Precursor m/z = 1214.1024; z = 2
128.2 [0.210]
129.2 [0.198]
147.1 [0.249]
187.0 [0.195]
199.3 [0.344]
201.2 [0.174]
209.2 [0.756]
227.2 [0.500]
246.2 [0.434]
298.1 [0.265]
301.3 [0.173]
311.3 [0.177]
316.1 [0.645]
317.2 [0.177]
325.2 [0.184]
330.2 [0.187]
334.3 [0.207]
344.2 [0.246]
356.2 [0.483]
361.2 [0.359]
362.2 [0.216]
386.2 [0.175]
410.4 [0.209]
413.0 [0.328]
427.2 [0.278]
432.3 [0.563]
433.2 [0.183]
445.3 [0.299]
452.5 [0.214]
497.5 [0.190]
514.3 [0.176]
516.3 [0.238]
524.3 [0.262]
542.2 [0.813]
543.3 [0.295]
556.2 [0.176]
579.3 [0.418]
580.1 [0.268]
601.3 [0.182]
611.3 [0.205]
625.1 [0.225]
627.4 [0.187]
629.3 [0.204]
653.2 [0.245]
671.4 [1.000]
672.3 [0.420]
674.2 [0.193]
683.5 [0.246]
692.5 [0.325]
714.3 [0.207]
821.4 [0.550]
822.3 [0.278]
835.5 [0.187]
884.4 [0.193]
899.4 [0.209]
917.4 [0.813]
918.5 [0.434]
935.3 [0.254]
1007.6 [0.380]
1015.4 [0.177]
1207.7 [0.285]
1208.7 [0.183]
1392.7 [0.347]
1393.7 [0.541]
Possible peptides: {"(carb)-LAEGEEYTVGQSISVELFADVK": "uncertain, 55%"}
Measured neutral mass: 2426.190 Da
Assignments:
* 147.1 = y1
* 246.2 = y2
* 361.2 = y3
* 432.3 = y4
* 579.3 = y5
* 692.5 = y6
* 821.4 = y7
* 1007.6 = y9
* 1207.7 = y11
* 1392.7 = y13
* 543.3 = b5
* 835.5 = b7
* 344.2 = y3-NH3
* 386.2 = a4
* 433.2 = y4 iso1
* 822.3 = y7 iso1
* 1208.7 = y11 iso1

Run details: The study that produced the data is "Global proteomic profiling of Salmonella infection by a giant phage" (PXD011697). Sample details: organism: Salmonella enterica serovar Typhimurium; material: cells; medium: M9CA medium with glucose. Digestion of the proteins employed trypsin. Acquisition was done on Orbitrap Fusion Lumos. MS2 resolution: low (0.5 m/z tolerance).